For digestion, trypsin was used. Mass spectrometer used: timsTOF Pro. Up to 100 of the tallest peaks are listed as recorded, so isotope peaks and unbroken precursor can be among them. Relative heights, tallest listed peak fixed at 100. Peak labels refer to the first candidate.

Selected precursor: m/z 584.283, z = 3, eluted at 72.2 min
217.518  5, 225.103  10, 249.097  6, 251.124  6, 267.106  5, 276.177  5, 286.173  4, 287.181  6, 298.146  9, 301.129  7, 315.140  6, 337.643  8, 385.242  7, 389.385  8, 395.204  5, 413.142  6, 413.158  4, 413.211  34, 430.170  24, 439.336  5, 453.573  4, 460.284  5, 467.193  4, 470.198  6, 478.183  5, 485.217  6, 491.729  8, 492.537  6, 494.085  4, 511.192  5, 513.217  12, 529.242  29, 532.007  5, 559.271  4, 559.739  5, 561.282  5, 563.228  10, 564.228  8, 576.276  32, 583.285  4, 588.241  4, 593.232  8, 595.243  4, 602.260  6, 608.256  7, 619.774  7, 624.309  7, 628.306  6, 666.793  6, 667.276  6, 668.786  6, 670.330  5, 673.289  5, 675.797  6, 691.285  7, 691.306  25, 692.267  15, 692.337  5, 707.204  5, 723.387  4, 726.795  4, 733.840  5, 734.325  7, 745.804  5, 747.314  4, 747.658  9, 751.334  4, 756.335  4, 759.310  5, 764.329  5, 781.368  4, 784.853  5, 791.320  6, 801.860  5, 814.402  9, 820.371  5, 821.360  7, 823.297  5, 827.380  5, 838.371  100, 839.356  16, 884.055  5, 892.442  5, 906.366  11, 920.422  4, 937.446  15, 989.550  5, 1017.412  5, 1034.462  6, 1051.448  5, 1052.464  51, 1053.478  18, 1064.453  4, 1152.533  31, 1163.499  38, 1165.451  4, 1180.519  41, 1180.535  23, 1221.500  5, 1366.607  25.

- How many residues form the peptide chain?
  It contains 14 residues.

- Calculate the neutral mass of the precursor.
  In daltons, 1749.827, from (m/z − 1.00728) × 3.

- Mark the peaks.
  int(HE-18) 249.097 | int(HE) 267.106 | b3 286.173 | int(YH) 301.129 | y5-17^2+ 337.643 | b4 385.242 | y3-18 395.204 | y3 413.211 | int(WQD) 430.170 | int(VWQD) 529.242 | y4 576.276 | y5-18 673.289 | y5 691.306 | y12-17^2+ 781.368 | b7 814.402 | y6-18 820.371 | y6-17 821.360 | y6 838.371 | y7-17 920.422 | y7 937.446 | y8-18 1034.462 | y8 1052.464 | y9-17 1163.499 | y9 1180.535 | y10 1366.607

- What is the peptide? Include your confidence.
  TAIVWQDVFDYHEK
Confidence: near certain

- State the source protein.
  Beta-hexosaminidase (HEXA, B5X4C8, Salmo salar), residues 379 to 392 (other genes whose proteins hold it: 2).